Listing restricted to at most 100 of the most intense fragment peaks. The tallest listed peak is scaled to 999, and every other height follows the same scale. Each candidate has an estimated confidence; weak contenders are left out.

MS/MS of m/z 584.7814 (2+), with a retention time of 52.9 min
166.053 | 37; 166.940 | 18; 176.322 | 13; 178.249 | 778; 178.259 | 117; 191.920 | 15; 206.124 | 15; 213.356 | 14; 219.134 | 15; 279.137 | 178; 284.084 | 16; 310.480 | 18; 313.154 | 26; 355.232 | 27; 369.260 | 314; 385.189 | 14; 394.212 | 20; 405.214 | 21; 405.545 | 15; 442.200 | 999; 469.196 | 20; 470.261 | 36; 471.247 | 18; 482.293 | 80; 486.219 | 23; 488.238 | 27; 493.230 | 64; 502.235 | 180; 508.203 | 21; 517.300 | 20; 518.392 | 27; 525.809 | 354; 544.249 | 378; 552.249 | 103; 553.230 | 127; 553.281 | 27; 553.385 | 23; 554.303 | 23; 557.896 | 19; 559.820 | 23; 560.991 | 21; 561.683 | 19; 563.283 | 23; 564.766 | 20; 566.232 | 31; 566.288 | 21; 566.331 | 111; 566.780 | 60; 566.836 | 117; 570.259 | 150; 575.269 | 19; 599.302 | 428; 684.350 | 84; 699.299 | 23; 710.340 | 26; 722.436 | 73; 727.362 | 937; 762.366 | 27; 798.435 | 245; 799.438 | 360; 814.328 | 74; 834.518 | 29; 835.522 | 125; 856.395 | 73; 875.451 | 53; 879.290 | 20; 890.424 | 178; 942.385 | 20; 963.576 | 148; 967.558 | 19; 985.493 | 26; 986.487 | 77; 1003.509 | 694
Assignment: ILQDEQYLM[+15.9949], 99%
Modifications: oxidation on M9
Monoisotopic mass: 1167.5482 Da
Cleavages seen: 7 of 8
Organism: Homo sapiens
Neutral mass: 1167.548 Da
Order taken from the database: none
Ion assignments: [(442.200, "y3"), (727.362, "b6"), (1003.509, "b8"), (599.302, "b5"), (279.137, "y2"), (890.424, "b7"), (570.259, "y4"), (553.230, "y4-NH3"), (552.249, "y4-H2O"), (986.487, "b8-NH3"), (814.328, "y6"), (166.053, "y1"), (470.261, "b4"), (355.232, "b3"), (710.340, "b6-NH3"), (985.493, "b8-H2O"), (486.219, "internal-LQDE"), (699.299, "y5"), (405.214, "internal-QYL"), (942.385, "y7")]
Looks chimeric with: RVLPPSALQSV, 2+, precursor 583.85. Ions: b3 369.260, y5 517.300, y8 798.435, b8 834.518

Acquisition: Sample origin: Homo sapiens. Conditions of this sample: strain: JY cell line. Note that the peptides were measured with no protease digestion. The fragments were produced by CID.